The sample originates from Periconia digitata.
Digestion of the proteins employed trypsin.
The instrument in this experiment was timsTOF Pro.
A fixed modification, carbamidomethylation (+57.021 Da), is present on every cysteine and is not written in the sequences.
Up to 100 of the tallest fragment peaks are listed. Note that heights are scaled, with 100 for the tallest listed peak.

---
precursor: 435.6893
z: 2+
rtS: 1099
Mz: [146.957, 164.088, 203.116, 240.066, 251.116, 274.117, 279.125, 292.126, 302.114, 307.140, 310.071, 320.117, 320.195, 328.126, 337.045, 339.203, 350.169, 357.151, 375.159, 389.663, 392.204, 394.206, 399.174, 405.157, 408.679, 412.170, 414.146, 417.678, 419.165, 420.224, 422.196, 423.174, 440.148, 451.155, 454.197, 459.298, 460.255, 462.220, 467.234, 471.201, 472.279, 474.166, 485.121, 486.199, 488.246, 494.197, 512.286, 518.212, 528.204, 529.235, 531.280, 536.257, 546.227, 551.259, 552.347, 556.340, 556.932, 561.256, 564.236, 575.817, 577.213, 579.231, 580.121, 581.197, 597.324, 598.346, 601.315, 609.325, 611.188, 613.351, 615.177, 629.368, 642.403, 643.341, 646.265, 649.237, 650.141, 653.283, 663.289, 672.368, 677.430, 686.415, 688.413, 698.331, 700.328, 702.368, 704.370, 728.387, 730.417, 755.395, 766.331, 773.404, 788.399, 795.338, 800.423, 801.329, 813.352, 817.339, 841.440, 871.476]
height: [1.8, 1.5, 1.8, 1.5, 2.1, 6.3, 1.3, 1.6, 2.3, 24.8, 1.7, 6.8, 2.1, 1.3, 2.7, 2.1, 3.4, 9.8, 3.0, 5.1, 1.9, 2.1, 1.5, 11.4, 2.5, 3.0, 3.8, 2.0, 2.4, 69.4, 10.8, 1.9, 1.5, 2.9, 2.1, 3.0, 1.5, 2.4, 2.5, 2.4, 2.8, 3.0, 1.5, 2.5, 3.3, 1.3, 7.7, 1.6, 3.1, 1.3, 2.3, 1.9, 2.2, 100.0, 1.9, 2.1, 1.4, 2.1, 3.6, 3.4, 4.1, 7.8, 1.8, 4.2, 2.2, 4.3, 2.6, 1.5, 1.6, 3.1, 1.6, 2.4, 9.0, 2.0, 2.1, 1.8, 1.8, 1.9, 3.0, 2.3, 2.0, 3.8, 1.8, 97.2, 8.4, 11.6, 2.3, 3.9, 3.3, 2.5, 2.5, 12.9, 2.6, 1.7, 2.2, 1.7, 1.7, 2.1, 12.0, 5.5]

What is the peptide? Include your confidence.
GDFMICK (confidence 99%)

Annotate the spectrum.
307.140 (y2); 420.224 (y3); 551.259 (y4); 698.331 (y5); 813.352 (y6); 320.117 (b3); 451.155 (b4); 564.236 (b5); 795.338 (y6-18); 302.114 (b3-18); 546.227 (b5-18); 292.126 (a3); 274.117 (int. IC); 405.157 (int. MIC)

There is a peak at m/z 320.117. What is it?
The ion b3 accounts for m/z 320.117: the first 3 residues (GDF), charge 1+.